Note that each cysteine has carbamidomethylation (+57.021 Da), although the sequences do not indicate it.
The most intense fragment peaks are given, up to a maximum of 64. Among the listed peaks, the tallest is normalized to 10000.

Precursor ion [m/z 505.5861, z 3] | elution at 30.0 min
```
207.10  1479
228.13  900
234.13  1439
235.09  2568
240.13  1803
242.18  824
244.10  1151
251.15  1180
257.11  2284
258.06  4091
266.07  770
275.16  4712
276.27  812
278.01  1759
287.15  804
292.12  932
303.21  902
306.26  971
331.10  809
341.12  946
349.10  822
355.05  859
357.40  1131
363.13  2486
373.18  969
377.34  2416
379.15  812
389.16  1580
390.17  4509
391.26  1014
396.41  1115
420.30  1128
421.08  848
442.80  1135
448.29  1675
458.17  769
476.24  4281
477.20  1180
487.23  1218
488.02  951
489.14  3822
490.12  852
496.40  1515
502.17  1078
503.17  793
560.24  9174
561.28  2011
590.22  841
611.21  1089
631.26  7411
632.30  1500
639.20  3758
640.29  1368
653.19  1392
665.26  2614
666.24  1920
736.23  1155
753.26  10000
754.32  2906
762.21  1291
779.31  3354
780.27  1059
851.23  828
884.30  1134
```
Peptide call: PHGALYNMAAVDQK
Confidence: 99%
Molecular formula: C66H103N19O20S | Monoisotopic mass: 1513.7347 Da | Precursor mass error: +1.1 ppm | Intensity explained: 62% | Source protein: 5-oxoprolinase subunit A (pxpA, P42963) | Neutral mass: 1513.736 Da | Order not fixed by the main ion series: P1-H2, Q13-K14
Fragment annotation: 275.16 = y2 +QK, 390.17 = y3 +D, 489.14 = y4 +V, 560.24 = y5 +A, 631.26 = y6 +A, 235.09 = b2 +PH, 292.12 = b3 +G, 363.13 = b4 +A, 476.24 = b5 +L, 639.20 = b6 +Y, 753.26 = b7 +N, 377.34 = b7 2+, 884.30 = b8 +M, 442.80 = b8 2+, 257.11 = y2-H2O, 258.06 = y2-NH3, 458.17 = b5-H2O, 207.10 = a2, 391.26 = y3 iso1, 477.20 = b5 iso1, 490.12 = y4 iso1, 561.28 = y5 iso1, 632.30 = y6 iso1, 640.29 = b6 iso1, 754.32 = b7 iso1

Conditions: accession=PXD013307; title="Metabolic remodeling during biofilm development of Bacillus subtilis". Sample source (organism): Bacillus subtilis subsp. subtilis NCIB 3610 = ATCC 6051 = DSM 10. The sample: strain: NCIB 3610; material: pellicle biofilm cells; time: 32 h. The proteins had been digested by trypsin. Fragmentation = HCD. Fragments were measured at unit resolution, so match them within 0.5 m/z.